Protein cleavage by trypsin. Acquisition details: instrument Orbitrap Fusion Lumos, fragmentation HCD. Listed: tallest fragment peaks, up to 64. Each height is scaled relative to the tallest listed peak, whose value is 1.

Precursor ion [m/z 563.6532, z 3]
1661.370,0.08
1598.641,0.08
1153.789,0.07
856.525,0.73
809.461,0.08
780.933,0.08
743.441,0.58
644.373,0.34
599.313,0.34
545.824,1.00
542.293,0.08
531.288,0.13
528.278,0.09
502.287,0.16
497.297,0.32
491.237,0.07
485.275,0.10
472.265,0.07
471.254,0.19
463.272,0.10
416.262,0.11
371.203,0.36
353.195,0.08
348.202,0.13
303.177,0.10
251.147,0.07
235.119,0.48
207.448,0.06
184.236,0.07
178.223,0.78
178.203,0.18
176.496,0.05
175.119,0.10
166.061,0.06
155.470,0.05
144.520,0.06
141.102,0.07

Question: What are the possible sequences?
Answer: AGK(+114.04)LDPHLVLDQLR
Probability: 0.99

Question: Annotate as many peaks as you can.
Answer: 175.12 = y1, 235.12 = internal PH, 348.20 = internal PHL, 353.20 = b3-H2O, 371.20 = b3, 416.26 = y3, 471.25 = internal K(+114.04)LD, 497.30 = y8^2, 528.28 = internal GK(+114.04)LD, 531.29 = y4, 545.82 = y9^2, 599.31 = b5, 644.37 = y5, 743.44 = y6, 809.46 = y13^2, 856.53 = y7

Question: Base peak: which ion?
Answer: The ion at m/z 545.824 is y9^2, corresponding to the last 9 residues (PHLVLDQLR), charge 2+.

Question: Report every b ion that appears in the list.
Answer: b3 and b5.